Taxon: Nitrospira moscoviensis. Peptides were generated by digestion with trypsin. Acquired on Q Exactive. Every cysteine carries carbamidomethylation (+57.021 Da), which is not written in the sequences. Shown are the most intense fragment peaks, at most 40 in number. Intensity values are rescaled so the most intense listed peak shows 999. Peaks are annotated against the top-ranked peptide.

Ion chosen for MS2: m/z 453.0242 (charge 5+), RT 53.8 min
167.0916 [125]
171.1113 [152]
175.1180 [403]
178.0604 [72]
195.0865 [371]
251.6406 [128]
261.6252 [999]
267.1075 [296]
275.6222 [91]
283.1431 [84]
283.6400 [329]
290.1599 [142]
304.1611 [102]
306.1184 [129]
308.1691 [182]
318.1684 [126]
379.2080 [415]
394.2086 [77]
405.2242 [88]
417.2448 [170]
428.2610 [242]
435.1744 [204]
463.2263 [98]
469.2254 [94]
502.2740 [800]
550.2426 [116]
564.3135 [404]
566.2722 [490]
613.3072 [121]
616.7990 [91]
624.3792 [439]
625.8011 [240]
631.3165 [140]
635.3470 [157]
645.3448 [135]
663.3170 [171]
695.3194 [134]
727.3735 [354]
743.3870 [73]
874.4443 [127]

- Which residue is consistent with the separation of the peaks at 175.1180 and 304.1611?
  The observed gap, 129.0431, agrees with the residue mass of glutamate (E), 129.0426.

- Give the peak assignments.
  175.1180 is y1 +R; 304.1611 is y2 +E; 417.2448 is y3 +L; 564.3135 is y4 +F; 727.3735 is y5 +Y; 874.4443 is y6 +F; 195.0865 is b2 +HG; 308.1691 is b3 +L; 379.2080 is b4 +A; 743.3870 is b8; 625.8011 is b13(2+); 463.2263 is b14(3+) +H; 290.1599 is b3-H2O; 616.7990 is b13-H2O(2+); 167.0916 is a2

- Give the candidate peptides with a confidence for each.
  HGLAIGHGHGPTDHFYFLER (99%)